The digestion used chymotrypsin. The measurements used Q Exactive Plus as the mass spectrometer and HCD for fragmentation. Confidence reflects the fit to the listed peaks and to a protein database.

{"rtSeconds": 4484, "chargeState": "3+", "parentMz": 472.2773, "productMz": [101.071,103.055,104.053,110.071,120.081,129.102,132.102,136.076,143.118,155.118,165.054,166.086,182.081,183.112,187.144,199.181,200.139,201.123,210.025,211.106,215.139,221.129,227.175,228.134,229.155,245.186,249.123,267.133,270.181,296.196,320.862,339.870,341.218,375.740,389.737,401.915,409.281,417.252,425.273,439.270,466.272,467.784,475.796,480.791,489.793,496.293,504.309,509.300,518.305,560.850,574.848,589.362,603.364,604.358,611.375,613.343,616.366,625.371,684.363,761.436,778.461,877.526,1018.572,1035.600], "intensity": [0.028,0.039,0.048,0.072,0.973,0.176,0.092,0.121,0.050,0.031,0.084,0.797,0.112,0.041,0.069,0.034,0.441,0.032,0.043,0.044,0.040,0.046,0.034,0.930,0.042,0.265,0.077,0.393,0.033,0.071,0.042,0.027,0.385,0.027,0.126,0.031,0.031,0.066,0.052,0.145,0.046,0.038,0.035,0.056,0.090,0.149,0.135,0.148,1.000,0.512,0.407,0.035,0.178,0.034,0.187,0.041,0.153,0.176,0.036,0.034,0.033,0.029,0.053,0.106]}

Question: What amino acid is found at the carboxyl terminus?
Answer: It is phenylalanine (F).

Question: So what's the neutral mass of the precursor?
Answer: 1413.810 Da, i.e. (m/z − 1.00728) × 3.

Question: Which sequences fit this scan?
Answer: RRTVPPAVTGITF
Estimated probability: 0.99
Runners-up: n/a

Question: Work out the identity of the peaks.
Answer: b10^2 at 518.31, F immonium at 120.08, y1 at 166.09, b11^2 at 574.85, y2 at 267.13, b12^2 at 625.37, b12-18^2 at 616.37, b4-17 at 496.29, b10-18^2 at 509.30, b8^2 at 439.27, b7^2 at 389.74, b10 at 1035.60, b9^2 at 489.79, y2-18 at 249.12, internal IT-28 at 187.14, b9-18^2 at 480.79, b10-17 at 1018.57, prec-18^3 at 466.27, internal TV-18 at 183.11, internal IT at 215.14, b7-17 at 761.44, b7 at 778.46, internal TV at 201.12

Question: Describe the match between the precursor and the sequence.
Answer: The calculated m/z is 472.2770, so the error is +0.6 ppm.

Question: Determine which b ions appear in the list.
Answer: b7, b8, b9, b10, b11 and b12.